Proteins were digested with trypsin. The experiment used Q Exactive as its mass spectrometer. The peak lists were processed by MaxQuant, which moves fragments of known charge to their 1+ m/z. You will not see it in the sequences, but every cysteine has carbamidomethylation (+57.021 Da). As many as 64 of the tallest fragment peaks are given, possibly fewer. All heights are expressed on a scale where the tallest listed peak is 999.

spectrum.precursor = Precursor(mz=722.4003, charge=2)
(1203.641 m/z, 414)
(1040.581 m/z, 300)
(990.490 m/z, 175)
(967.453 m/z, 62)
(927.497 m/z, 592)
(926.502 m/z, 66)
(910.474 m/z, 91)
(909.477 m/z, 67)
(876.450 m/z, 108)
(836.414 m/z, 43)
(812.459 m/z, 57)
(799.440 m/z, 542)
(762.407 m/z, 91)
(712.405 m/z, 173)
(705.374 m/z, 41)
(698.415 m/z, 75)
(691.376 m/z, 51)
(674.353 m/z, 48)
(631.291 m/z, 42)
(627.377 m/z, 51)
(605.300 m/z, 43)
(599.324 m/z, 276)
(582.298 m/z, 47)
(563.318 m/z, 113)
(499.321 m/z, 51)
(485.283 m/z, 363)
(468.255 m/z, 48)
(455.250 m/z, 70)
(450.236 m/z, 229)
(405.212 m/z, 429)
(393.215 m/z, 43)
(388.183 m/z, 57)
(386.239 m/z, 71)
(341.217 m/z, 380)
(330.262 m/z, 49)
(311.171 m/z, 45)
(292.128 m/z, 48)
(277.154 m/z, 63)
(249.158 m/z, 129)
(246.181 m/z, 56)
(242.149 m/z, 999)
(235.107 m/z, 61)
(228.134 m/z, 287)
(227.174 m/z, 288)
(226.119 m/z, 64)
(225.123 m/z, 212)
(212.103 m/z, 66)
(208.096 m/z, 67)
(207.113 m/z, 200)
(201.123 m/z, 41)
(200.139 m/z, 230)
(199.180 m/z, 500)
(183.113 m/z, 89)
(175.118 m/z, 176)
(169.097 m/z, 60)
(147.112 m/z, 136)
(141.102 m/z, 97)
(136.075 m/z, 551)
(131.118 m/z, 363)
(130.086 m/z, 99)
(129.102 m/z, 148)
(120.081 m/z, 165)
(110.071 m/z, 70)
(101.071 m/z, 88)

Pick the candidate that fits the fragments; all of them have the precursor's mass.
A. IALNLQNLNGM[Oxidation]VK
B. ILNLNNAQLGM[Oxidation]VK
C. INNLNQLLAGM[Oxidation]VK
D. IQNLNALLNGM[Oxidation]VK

The answer is B.

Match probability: 99%
Fragment annotation: a2 at 199.180 | b3 at 341.217 | b2 at 227.174 | y4 at 450.236 | y9 at 990.490 | y1-H2O at 129.102 | y1 at 147.112 | y5 at 563.318 | y8 at 876.450 | y1-NH3 at 130.086 | y7 at 762.407 | immonium Q at 101.071 | y7-CH4SO at 698.415 | y4-CH4SO at 386.239 | y9-CH4SO at 926.502 | y8-CH4SO at 812.459 | y2 at 246.181 | y6-CH4SO at 627.377 | y5-CH4SO at 499.321 | y6 at 691.376 | y6-NH3 at 674.353 | y3 at 393.215